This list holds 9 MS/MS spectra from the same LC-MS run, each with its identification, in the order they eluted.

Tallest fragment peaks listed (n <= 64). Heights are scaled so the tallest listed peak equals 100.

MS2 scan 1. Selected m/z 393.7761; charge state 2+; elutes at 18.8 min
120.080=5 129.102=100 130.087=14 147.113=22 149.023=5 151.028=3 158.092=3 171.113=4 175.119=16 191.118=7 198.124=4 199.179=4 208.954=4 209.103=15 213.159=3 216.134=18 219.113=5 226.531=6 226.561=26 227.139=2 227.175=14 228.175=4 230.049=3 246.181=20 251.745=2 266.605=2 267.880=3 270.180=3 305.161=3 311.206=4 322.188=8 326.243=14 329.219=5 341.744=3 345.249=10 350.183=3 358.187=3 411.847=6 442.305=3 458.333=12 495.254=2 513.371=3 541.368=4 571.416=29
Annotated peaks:
- y1-H2O, 129.10
- y5, 571.42
- y1, 147.11
- y2, 246.18
- b2, 216.13
- internal IIV, 326.24
- y1-NH3, 130.09
- y4, 458.33
- y3, 345.25
- b3, 329.22
- b2-H2O, 198.12
- b5, 541.37
- b3-H2O, 311.21
- y6-NH3++, 341.74
- b4, 442.31
Suggested sequence: SKIIVVK
Probability: 99%
Share of listed intensity explained: 61%
Neutral mass: 785.538 Da

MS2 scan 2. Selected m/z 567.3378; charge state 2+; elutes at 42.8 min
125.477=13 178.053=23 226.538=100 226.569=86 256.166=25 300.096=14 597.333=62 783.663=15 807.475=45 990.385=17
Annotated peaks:
- y7, 597.33
- y9, 807.48
- b3, 256.17
Suggested sequence: VGVAPLPAGPAGK
Probability: 90%
Share of listed intensity explained: 33%
Neutral mass: 1132.661 Da

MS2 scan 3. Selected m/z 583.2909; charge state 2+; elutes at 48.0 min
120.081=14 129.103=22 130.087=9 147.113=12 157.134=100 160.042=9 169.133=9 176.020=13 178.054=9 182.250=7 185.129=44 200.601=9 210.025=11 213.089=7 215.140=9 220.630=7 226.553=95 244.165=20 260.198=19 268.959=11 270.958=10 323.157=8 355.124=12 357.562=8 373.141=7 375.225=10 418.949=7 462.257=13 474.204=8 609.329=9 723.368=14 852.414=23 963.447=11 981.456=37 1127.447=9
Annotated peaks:
- a2, 157.13
- b2, 185.13
- y8, 981.46
- y7, 852.41
- y1-H2O, 129.10
- y2, 260.20
- y6, 723.37
- imm F, 120.08
- y4, 462.26
- y1, 147.11
- y8-H2O, 963.45
- y3, 375.23
- y1-NH3, 130.09
- y5, 609.33
Suggested sequence: ALEENFSDIK
Probability: 99%
Share of listed intensity explained: 54%
Neutral mass: 1164.567 Da

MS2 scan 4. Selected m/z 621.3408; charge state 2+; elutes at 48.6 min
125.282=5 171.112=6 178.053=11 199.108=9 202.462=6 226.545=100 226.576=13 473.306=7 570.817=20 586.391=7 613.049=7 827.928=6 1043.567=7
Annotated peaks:
- y10++, 570.82
- b2, 199.11
- y4, 473.31
- y5, 586.39
- y9, 1043.57
- a2, 171.11
Suggested sequence: TPEDNVIINVK
Probability: 90%
Share of listed intensity explained: 28%
Neutral mass: 1240.667 Da

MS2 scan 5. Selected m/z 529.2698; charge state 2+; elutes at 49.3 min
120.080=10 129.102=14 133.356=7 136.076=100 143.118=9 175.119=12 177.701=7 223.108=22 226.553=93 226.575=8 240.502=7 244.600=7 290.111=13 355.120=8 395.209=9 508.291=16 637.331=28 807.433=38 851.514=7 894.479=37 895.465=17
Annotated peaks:
- imm Y, 136.08
- y7, 807.43
- y8, 894.48
- y5, 637.33
- a2, 223.11
- y4, 508.29
- b3-H2O, 290.11
- y1, 175.12
- y3, 395.21
Suggested sequence: YSGIEIGYR
Probability: 99%
Share of listed intensity explained: 59%
Neutral mass: 1056.525 Da

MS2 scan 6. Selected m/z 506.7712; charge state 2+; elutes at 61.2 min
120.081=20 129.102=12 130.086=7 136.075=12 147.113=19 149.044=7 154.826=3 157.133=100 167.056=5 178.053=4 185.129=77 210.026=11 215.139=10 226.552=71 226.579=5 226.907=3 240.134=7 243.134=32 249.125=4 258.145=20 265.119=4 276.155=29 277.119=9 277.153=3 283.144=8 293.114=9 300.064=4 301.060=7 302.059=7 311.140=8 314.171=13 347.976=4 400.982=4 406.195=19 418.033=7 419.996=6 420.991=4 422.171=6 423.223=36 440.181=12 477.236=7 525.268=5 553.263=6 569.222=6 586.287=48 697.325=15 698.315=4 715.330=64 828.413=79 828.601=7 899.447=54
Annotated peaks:
- a2, 157.13
- y6, 828.41
- b2, 185.13
- y5, 715.33
- y7, 899.45
- y4, 586.29
- y3, 423.22
- internal IE, 243.13
- y2, 276.16
- y2-H2O, 258.15
- imm F, 120.08
- y1, 147.11
- y3-NH3, 406.20
- y5-H2O, 697.33
- internal AIE, 314.17
- y1-H2O, 129.10
- imm Y, 136.08
- internal EYF, 440.18
- internal IE-CO, 215.14
- internal EY, 293.11
- internal FE, 277.12
- internal YF, 311.14
- internal YF-CO, 283.14
- internal AIEY, 477.24
- y1-NH3, 130.09
- internal IEYF, 553.26
- internal EYFE, 569.22
- internal EYF-H2O, 422.17
- internal EY-CO, 265.12
- internal FE-CO, 249.13
Suggested sequence: LAIEYFEK
Probability: 99%
Share of listed intensity explained: 81%
Neutral mass: 1011.528 Da

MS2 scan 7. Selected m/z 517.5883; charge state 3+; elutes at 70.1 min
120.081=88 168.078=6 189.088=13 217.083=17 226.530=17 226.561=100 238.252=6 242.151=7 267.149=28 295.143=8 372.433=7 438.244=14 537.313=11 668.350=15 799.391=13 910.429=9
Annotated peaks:
- imm F, 120.08
- a2, 267.15
- internal SE, 217.08
- y6, 668.35
- y4, 438.24
- internal SE-CO, 189.09
- y7, 799.39
- y5, 537.31
- y8-NH3, 910.43
- b2, 295.14
- internal IQ, 242.15
Suggested sequence: FFSEIQMMVGPHK
Probability: 90%
Share of listed intensity explained: 62%
Neutral mass: 1549.743 Da

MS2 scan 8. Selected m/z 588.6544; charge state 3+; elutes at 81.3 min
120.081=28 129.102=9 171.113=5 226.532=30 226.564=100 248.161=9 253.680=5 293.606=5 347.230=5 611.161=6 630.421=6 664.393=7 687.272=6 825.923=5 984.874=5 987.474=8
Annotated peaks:
- imm F, 120.08
- y1-H2O, 129.10
- y2, 248.16
- b9, 987.47
- y6, 664.39
- y15++, 825.92
- y3, 347.23
- b2, 171.11
Suggested sequence: IGFFAHADQIAFVVTK
Probability: 90%
Share of listed intensity explained: 32%
Neutral mass: 1762.941 Da

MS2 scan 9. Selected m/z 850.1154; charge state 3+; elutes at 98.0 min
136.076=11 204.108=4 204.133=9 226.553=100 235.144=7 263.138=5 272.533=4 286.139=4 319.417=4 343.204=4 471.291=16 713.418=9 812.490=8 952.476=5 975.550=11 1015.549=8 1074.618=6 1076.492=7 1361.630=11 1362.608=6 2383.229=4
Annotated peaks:
- y5, 471.29
- y9, 975.55
- imm Y, 136.08
- b13, 1361.63
- y2, 204.13
- y7, 713.42
- y8, 812.49
- b10, 1076.49
- y10, 1074.62
- internal LGD, 286.14
Suggested sequence: VGVSNYAQEQLGDIVYVELPAVGK
Probability: 90%
Share of listed intensity explained: 38%
Protein: Glycine cleavage system H protein (gcvH, A0A7V4NFU3)
Residues: 18-41
Neutral mass: 2547.324 Da

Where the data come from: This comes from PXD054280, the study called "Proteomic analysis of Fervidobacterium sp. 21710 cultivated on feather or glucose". Conditions of this sample: organism: Fervidobacterium sp; strain: DSM 21710; genome: CP126500. Proteins were subjected to digestion with trypsin. MS instrument: Orbitrap Exploris 480.